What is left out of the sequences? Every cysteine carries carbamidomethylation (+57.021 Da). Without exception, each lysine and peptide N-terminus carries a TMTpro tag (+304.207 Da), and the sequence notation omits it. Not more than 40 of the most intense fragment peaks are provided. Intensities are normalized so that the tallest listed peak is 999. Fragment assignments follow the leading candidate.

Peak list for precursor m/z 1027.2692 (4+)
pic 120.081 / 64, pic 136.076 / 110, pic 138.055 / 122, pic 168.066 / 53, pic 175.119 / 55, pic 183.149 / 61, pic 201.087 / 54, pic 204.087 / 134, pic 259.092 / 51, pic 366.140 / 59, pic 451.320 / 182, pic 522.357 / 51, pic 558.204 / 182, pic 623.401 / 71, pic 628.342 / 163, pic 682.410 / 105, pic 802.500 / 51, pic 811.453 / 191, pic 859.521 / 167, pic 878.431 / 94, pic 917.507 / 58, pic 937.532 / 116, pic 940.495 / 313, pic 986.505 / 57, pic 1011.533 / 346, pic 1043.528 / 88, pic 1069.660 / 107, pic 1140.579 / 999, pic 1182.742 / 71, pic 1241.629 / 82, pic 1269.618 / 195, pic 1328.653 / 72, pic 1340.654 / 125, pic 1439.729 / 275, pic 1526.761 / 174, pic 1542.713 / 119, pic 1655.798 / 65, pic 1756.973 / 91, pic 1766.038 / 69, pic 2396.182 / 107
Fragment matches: {"136.076": "imm Y", "175.119": "y1", "201.087": "int. EA", "259.092": "int. EE", "628.342": "y6", "682.410": "b3", "811.453": "b4", "940.495": "b5", "986.505": "y9", "1011.533": "b6", "1043.528": "y10", "1140.579": "b7", "1241.629": "y12", "1269.618": "b8", "1340.654": "b9", "1439.729": "y14", "1526.761": "y15", "1542.713": "b11", "1655.798": "b12", "2396.182": "b19"}
What it could be: {"TLYEEAEEASDISQQVANLAISPTTPGPAW[+3.9949]PGDALR": "40%"}
Neutral mass: 4105.048 Da

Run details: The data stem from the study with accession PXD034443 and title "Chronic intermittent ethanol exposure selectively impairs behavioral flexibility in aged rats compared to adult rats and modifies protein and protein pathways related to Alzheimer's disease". The material is from Rattus norvegicus. Conditions of this sample: material: hippocampus; time: young adult (8 weeks old at start); tmt mix: ethanol gavage and water gavage rats; fraction: 20. Protein cleavage by trypsin. Data were collected on Q Exactive HF.